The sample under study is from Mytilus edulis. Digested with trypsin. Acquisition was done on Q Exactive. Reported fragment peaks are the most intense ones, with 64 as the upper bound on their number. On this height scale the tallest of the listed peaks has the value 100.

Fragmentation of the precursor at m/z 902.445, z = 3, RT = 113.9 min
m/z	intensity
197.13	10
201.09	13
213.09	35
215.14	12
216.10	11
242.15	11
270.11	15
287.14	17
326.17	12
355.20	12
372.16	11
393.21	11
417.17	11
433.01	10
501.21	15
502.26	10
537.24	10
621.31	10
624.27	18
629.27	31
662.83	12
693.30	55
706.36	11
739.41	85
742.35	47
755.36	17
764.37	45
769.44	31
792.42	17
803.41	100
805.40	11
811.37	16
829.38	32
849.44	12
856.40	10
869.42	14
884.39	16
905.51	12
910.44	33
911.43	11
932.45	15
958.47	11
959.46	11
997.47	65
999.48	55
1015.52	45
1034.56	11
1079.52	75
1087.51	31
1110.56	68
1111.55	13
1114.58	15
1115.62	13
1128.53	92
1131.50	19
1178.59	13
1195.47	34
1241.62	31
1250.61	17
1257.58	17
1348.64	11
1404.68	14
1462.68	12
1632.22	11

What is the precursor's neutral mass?
Result 2704.313 Da; calc: (m/z − 1.00728) × 3.

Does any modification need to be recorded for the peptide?
Yes - oxidation on M22.

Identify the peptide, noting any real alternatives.
AYHEQLSVAEITNAVFEPANQM[Oxidation]VK (99%)

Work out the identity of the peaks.
  197.13 internal-IT-H2O
  201.09 internal-AE
  215.14 internal-IT
  216.10 internal-TN
  242.15 internal-QL
  287.14 internal-TNA
  372.16 b3
  393.21 y3
  501.21 b4
  621.31 b11++
  629.27 b5
  662.83 b12-H2O++
  739.41 y7-CH4SO
  742.35 b6
  755.36 b14-H2O++
  764.37 b14++
  803.41 y7
  805.40 b15-NH3++
  811.37 b7-H2O
  829.38 b7
  910.44 b8-H2O
  911.43 b8-NH3
  932.45 y8
  999.48 b9
  1015.52 y9-CH4SO
  1079.52 y9
  1128.53 b10
  1178.59 y10
  1241.62 b11

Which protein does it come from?
Tubulin alpha chain (MEDL_40601, A0A8S3TB53), residues 285 to 308 (not unique: other genes encoding it, 2).